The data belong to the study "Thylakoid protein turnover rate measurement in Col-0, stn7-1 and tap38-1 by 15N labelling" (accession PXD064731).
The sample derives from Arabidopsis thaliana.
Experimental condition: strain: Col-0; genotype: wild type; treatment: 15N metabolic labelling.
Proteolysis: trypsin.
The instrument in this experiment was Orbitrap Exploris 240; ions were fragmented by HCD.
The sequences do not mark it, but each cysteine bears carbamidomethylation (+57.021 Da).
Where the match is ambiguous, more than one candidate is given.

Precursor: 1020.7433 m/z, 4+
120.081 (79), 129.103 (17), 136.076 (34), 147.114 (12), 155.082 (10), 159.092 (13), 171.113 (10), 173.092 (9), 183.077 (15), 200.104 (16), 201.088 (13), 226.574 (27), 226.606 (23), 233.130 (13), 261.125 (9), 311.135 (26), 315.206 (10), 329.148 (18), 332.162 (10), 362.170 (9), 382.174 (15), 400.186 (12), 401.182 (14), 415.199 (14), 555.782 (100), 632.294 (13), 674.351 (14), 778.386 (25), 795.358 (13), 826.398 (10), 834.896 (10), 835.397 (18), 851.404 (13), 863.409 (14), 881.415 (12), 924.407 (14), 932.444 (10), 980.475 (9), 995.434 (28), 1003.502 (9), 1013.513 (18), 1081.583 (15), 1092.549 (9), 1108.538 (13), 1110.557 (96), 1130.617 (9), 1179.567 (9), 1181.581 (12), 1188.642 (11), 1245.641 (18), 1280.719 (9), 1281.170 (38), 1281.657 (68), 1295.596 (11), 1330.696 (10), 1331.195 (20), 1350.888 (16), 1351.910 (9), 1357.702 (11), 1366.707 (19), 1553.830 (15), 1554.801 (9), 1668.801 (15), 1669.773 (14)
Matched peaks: 120.081: imm(F), 136.076: imm(Y), 995.434: y7, 835.397: y14^2 M+1, 200.104: internal GAA, 1668.801: y14, 863.409: b8-H2O, 924.407: y6, 632.294: y4, 795.358: y5, 1108.538: y8, 881.415: b8, 834.896: y14^2, 332.162: internal APY, 826.398: y14-NH3^2, 1179.567: y9, 980.475: b9
Ranked matches: {"GAM(+15.99)EYTIVVAETADSPATLQYLAPYTGAALAEYFM(+15.99)YR": 0.60, "other": 0.40}
Observed mass: 4078.944 Da